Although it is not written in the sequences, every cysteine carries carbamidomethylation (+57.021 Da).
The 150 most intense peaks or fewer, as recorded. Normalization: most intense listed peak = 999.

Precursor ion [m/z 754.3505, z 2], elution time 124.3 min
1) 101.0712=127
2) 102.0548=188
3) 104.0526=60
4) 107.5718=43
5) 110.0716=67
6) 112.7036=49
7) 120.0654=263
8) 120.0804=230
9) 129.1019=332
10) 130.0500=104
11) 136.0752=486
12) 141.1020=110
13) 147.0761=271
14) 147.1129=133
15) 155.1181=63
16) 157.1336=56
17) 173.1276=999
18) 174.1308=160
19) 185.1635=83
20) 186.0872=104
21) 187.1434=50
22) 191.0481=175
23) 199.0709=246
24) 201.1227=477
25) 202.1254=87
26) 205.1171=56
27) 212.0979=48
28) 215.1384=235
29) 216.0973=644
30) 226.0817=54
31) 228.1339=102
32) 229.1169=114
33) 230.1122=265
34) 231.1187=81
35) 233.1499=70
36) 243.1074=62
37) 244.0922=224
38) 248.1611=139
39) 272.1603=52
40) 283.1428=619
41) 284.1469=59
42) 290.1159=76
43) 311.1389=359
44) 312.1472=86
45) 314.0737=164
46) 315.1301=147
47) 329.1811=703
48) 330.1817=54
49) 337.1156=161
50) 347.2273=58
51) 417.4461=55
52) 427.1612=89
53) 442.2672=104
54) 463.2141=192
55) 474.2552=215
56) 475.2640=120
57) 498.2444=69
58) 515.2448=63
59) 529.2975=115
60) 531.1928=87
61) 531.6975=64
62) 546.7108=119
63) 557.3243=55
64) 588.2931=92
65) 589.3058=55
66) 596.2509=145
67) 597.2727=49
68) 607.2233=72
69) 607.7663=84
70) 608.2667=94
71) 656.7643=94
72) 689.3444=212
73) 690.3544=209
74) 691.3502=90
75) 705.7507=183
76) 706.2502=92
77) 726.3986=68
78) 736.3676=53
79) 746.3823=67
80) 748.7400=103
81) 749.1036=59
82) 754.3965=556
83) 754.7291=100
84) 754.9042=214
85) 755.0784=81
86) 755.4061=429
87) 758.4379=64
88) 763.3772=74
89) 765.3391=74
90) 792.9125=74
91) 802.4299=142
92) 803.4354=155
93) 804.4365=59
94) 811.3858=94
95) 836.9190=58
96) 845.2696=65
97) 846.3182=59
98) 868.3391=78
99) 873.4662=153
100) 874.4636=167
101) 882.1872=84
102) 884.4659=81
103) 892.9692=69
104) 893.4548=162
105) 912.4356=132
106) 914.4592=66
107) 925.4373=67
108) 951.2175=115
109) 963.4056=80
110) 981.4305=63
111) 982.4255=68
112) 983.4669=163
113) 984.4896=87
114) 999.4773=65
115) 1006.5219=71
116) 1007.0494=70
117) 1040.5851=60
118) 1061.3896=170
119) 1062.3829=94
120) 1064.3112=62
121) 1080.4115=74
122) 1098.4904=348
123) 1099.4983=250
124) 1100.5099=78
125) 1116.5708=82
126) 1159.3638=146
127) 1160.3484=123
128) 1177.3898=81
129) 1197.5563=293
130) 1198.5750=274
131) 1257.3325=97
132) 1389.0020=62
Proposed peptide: YFVDATDEGYTVK [very strong]
Molecular formula: C69H98N14O24; Calculated mass: 1506.6878 Da; Error: -0.9 ppm; Cleavages seen: 7 of 12; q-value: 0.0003; Residues the ladder does not order: Y1-F2, D7-Y10, T11-V12
Labelled peaks:
- 102.05: E immonium
- 120.08: F immonium
- 129.10: y1-H2O
- 136.08: Y immonium
- 147.11: y1
- 283.14: a2
- 284.15: a2 13C
- 311.14: b2
- 347.23: y3
- 811.39: y7
- 912.44: y8
- 983.47: y9
- 1098.49: y10
- 1099.50: y10 13C
- 1100.51: y10 13C2
- 1197.56: y11
Further peaks fit a co-eluting peptide: SIANEVKPNFNKAEQLINQALTNPETK (4+, m/z 753.65): b2 201.12, y2 248.16, b3 272.16, y4 474.26, b5 515.24, y6 689.34, y7 802.43, y8 873.47

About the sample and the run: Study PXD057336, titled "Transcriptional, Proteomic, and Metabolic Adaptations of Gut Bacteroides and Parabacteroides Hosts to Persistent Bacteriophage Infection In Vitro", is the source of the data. Digested with trypsin. The fragmentation method was HCD, and the measurements were made on Orbitrap Exploris 480.